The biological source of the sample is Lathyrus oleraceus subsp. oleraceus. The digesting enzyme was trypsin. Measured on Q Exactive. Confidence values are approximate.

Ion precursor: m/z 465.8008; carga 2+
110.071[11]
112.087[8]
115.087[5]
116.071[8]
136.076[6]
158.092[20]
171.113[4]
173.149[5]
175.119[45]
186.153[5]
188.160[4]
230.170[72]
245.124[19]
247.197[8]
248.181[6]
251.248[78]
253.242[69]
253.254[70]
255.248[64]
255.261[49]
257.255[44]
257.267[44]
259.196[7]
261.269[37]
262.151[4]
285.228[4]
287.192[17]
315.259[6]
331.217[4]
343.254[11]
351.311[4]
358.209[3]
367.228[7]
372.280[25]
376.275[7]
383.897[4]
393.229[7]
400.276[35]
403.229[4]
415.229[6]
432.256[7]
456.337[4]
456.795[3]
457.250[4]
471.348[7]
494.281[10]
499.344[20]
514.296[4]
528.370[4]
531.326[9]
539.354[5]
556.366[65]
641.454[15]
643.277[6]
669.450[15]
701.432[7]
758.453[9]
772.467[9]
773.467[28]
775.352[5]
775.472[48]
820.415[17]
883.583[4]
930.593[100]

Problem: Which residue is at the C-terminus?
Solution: Arginine, i.e. R.

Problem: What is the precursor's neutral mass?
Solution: It is 929.587 Da, since (m/z − 1.00728) × 2 gives that value.

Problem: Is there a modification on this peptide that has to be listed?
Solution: Yes. To be listed: a TMT 6/10/11-plex tag on the N-terminus.

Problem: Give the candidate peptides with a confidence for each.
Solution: [TMT6plex]-GIVGLSR
Match confidence: confident
Next best: nothing close

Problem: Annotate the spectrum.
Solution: prec (930.593), cleaved tag (230.170), b4 (556.366), y1 (175.119), b2 (400.276), a2 (372.280), b3 (499.344), y1-NH3 (158.092), y2-NH3 (245.124), b1 (287.192), a5 (641.454), b5 (669.450), y5 (531.326), immonium R-NH3 (112.087), y4 (432.256), a1 (259.196), a3 (471.348), y4-NH3 (415.229), y2 (262.151), a4 (528.370), y5-NH3 (514.296), y3-NH3 (358.209), prec-H2O++ (456.795)

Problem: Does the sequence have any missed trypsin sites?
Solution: It has none.

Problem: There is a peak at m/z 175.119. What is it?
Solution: Peak m/z 175.119 -> y1: the last residue (R), charge 1+.

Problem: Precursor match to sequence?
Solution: Against the calculated m/z of 465.8003, the error is +1.0 ppm.